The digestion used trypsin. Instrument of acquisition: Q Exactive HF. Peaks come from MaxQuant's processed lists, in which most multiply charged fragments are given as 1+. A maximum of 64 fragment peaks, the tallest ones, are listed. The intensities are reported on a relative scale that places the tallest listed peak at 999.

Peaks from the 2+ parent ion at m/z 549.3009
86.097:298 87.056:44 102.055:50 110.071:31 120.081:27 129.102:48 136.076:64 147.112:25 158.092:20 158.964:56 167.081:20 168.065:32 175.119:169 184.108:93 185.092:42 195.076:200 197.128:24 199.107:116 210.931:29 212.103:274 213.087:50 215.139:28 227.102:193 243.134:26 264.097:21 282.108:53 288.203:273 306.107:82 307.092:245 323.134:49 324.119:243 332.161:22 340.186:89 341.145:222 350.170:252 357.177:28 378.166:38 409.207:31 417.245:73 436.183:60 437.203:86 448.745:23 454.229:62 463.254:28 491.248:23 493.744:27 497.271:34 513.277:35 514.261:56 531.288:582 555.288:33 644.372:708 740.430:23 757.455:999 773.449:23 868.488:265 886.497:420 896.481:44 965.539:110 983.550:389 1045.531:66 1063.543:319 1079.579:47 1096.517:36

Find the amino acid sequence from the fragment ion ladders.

Precursor (2+) at m/z 549.3009: neutral mass 1096.587 Da.

y ladder, read from the C-terminal end, beginning with water plus a proton (19.018):
y1 175.119: +156.101 = R
y2 288.203: +113.084 = L/I
y3 417.245: +129.042 = E
y4 531.288: +114.043 = N
y5 644.372: +113.084 = L/I
y6 757.455: +113.083 = L/I
y7 886.497: +129.042 = E
y8 983.550: +97.053 = P
Mass difference, last y ion to MH+: 114.04 = N

b ladder (N-terminus first), start = proton (1.007):
b2 212.103: +211.096 = possibly N + P (order not shown)
b3 341.145: +129.042 = E
b4 454.229: +113.084 = L/I

Result: NPELINELR, 1096.588 Da (calculated). The mass differences alone cannot distinguish L from I.

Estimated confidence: confident
Fragment matches:
  86.097 imm(L/I)
  87.056 a1
  102.055 imm(E)
  158.092 y1-NH3
  175.119 y1
  184.108 a2
  195.076 b2-NH3
  199.107 internal PE-CO
  212.103 b2
  215.139 internal EL-CO
  227.102 internal PE
  243.134 internal EL
  288.203 y2
  323.134 b3-H2O
  324.119 b3-NH3
  340.186 internal PEL
  341.145 b3
  357.177 internal INE
  417.245 y3
  437.203 b4-NH3
  454.229 b4
  513.277 y4-H2O
  514.261 y4-NH3
  531.288 y4
  644.372 y5
  740.430 y6-NH3
  757.455 y6
  868.488 y7-H2O
  886.497 y7
  965.539 y8-H2O
  983.550 y8